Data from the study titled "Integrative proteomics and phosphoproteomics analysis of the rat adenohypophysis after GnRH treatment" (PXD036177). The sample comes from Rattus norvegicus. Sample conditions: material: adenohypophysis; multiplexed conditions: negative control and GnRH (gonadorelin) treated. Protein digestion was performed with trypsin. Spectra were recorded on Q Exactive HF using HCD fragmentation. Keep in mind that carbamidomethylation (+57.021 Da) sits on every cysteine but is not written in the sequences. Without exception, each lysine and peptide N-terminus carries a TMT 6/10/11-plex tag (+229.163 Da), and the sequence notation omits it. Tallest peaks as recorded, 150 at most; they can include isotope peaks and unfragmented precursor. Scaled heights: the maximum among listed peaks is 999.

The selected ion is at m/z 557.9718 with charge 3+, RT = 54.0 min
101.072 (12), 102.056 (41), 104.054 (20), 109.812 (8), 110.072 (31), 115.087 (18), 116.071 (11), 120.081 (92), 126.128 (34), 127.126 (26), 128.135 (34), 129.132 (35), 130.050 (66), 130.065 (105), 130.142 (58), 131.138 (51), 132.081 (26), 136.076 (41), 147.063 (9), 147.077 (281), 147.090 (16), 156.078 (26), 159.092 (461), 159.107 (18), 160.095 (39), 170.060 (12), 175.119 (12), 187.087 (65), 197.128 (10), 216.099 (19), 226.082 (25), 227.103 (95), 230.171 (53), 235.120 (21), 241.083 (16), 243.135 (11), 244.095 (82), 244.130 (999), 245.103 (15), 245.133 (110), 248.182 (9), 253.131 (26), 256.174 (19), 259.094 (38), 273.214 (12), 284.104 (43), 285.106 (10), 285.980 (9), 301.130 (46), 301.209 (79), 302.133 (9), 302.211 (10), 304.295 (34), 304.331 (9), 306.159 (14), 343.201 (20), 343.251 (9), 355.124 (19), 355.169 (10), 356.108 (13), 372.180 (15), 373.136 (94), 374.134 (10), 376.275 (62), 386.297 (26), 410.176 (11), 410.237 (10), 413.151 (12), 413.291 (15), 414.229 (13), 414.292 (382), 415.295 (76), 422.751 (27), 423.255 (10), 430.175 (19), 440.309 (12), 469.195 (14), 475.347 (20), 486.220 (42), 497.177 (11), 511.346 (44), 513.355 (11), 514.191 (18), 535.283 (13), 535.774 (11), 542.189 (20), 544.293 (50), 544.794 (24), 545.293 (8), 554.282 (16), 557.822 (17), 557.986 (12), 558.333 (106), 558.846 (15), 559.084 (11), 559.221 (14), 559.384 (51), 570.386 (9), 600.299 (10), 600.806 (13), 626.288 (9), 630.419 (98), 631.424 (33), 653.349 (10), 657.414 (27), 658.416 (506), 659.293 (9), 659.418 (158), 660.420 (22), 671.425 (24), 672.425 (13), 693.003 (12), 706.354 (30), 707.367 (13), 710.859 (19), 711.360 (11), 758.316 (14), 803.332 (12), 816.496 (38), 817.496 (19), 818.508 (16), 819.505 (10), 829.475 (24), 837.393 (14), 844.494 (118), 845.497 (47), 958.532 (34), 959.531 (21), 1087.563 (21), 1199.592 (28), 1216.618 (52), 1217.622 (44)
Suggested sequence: ALPFWNEEIVPQ, probability 99%
Elemental formula: C77[13C]4H119N16[15N]O21
Theoretical neutral mass: 1670.8871 Da
Explained intensity: 75%
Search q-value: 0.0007
Protein match: Phosphoglycerate mutase 1 (Pgam1, P25113)
Residues: 163-174
Protein's organism: Rattus norvegicus
Peak labels: {"101.07": "immonium Q", "102.06": "immonium E", "120.08": "immonium F", "126.13": "reporter ion", "127.13": "reporter ion", "128.14": "reporter ion", "129.13": "reporter ion", "130.14": "reporter ion", "131.14": "reporter ion", "147.08": "y1", "159.09": "immonium W", "160.10": "immonium W isotope", "197.13": "internal VP", "216.10": "internal NE-CO", "226.08": "internal NE-H2O", "227.10": "y2-NH3", "230.17": "intact tag", "241.08": "internal EE-H2O", "243.14": "internal EI", "244.10": "internal NE", "244.13": "y2", "245.13": "y2 isotope", "259.09": "internal EE", "273.21": "a1", "301.13": "internal WN", "301.21": "b1", "302.13": "internal WN isotope", "302.21": "b1 isotope", "343.20": "y3", "355.12": "internal NEE-H2O", "372.18": "internal EEI", "373.14": "internal NEE", "386.30": "a2", "414.29": "b2", "415.30": "b2 isotope", "430.18": "internal WNE", "486.22": "internal NEEI", "511.35": "b3", "544.29": "internal LPFW", "545.29": "internal LPFW isotope", "630.42": "a4", "631.42": "a4 isotope", "658.42": "b4", "659.42": "b4 isotope", "660.42": "b4 2nd isotope", "816.50": "a5", "817.50": "a5 isotope", "844.49": "b5", "845.50": "b5 isotope", "958.53": "b6", "959.53": "b6 isotope", "1199.59": "b8-NH3", "1216.62": "b8", "1217.62": "b8 isotope"}